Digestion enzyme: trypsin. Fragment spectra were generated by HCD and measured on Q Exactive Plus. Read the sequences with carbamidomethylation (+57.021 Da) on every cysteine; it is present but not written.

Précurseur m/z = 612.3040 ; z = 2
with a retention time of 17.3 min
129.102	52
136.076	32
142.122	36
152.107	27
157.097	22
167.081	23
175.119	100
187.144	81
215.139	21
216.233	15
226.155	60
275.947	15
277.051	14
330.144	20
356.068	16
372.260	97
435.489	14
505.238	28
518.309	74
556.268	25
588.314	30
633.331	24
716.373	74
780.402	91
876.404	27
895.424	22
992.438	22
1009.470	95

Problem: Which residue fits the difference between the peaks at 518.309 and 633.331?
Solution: The two peaks differ by 115.022; this matches aspartate (D), residue mass 115.027.

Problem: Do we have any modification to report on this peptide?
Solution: No modifications to list.

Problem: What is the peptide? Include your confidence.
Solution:
1. LTNDFDTNKR (confident, 99%)

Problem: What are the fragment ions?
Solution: 175.119 -> y(1)+ | 187.144 -> a(2)+ | 215.139 -> b(2)+ | 505.238 -> y(8)++ | 518.309 -> y(4)+ | 633.331 -> y(5)+ | 780.402 -> y(6)+ | 895.424 -> y(7)+ | 992.438 -> y(8)-NH3+ | 1009.470 -> y(8)+

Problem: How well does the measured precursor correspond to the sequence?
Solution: Theoretical m/z = 612.3044, thus error = -0.6 ppm.